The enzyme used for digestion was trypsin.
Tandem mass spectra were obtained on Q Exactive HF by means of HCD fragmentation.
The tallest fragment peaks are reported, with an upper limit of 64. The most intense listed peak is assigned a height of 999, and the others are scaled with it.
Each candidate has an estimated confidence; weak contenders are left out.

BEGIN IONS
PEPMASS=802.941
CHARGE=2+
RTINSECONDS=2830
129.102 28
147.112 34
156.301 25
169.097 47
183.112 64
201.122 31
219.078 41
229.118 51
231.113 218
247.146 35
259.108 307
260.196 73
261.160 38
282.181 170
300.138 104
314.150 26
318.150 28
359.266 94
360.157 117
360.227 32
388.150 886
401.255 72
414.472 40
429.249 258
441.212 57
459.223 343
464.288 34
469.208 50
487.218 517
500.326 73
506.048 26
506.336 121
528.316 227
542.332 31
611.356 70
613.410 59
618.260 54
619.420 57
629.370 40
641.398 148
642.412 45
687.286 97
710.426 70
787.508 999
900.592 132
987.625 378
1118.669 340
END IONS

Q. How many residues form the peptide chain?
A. Its length is 14 residues.

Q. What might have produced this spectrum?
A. {"(pyro)-QFEVMSIPALFVLK": "firm, 99%"}

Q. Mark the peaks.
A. y1-H2O (129.102), y1 (147.112), int(PA) (169.097), int(SI-H2O) (183.112), int(SI) (201.122), int(MS) (219.078), int(EV) (229.118), a2 (231.113), int(FV) (247.146), b2 (259.108), y2 (260.196), int(LF) (261.160), int(IPA) (282.181), int(VMS-H2O) (300.138), int(VMS) (318.150), y3 (359.266), a3 (360.157), int(LFV) (360.227), b3 (388.150), int(PALF) (429.249), a4 (459.223), b4-H2O (469.208), b4 (487.218), y4 (506.336), int(PALFV) (528.316), b5 (618.260), y5 (619.420), int(PALFVL) (641.398), b6-H2O (687.286), y7 (787.508), y8 (900.592), y9 (987.625), y10 (1118.669)

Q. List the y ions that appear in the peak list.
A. y1, y2, y3, y4, y5, y7, y8, y9 and y10.

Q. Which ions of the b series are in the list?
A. b2, b3, b4 and b5.

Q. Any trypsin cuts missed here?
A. Missed sites: 0.

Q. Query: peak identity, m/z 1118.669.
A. At m/z 1118.669: y10, corresponding to the last 10 residues (MSIPALFVLK), charge 1+.